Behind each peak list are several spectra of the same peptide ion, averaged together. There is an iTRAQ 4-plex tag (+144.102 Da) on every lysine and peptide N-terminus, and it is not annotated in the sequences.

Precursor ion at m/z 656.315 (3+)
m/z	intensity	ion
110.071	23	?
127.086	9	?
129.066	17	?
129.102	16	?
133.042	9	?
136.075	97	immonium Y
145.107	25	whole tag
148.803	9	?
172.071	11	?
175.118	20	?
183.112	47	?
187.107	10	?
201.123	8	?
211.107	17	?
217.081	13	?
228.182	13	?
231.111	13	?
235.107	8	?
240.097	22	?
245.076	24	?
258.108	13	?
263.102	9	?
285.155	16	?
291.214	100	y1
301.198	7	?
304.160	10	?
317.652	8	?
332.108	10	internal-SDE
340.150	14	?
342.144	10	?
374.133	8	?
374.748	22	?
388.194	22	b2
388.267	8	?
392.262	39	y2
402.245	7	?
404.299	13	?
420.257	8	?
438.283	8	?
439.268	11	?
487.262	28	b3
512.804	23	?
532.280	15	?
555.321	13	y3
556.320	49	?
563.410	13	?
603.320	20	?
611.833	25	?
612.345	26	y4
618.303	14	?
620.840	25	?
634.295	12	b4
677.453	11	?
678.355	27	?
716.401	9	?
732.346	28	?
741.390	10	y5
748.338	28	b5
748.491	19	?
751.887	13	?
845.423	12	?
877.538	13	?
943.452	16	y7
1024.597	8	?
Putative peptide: NEVM(ox)NLYSDEGYTK (0.99)
Chemical formula: C79[13C]6H131N19[15N]2O30S
Theoretical neutral mass: 1965.9233 Da
Intensity explained: 35%
Protein: Merozoite surface protein P92 (PF92, Q8ID66)
Species: Plasmodium falciparum
Order not fixed by the main ion series: N1-E2, L6-Y7, S8-D9

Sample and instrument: The sample was taken from Plasmodium falciparum. Fragment ions were generated by HCD.